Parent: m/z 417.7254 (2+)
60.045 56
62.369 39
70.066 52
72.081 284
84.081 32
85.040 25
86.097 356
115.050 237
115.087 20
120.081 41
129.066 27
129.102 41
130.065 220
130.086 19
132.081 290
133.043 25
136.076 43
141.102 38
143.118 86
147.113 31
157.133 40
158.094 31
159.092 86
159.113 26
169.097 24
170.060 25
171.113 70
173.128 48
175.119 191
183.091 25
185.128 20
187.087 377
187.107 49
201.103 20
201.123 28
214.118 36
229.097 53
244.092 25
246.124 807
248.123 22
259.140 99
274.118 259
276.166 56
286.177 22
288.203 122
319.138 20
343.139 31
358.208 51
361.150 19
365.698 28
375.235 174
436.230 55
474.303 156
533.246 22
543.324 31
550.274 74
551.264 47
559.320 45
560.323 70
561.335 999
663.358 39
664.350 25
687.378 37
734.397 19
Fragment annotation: a1 60.045 | immonium V 72.081 | y1-NH3 158.094 | immonium W 159.092 | internal-SV-CO 159.113 | internal-SV-H2O 169.097 | internal-VT-CO 173.128 | y1 175.119 | internal-SV 187.107 | internal-VT 201.123 | a2 246.124 | y2-NH3 259.140 | b2 274.118 | y2 276.166 | internal-SVV 286.177 | b3-H2O 343.139 | y3-NH3 358.208 | b3 361.150 | y6-NH3++ 365.698 | y3 375.235 | y4 474.303 | y5-H2O 543.324 | y5 561.335
ID: SWSVVTR
Probability: 99%
Explained intensity: 55%
From protein: OmpA-related protein (PBR_2166, D8DWT8)
Location: 384-390
Neutral mass: 833.436 Da
Order taken from the database: S1-W2

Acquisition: The sample analysed here came from Segatella baroniae B14. Conditions of this sample: strain: B14; material: cells; medium: M2-B. Proteins were subjected to digestion with trypsin. Mass spectrometer Q Exactive HF, fragmentation HCD.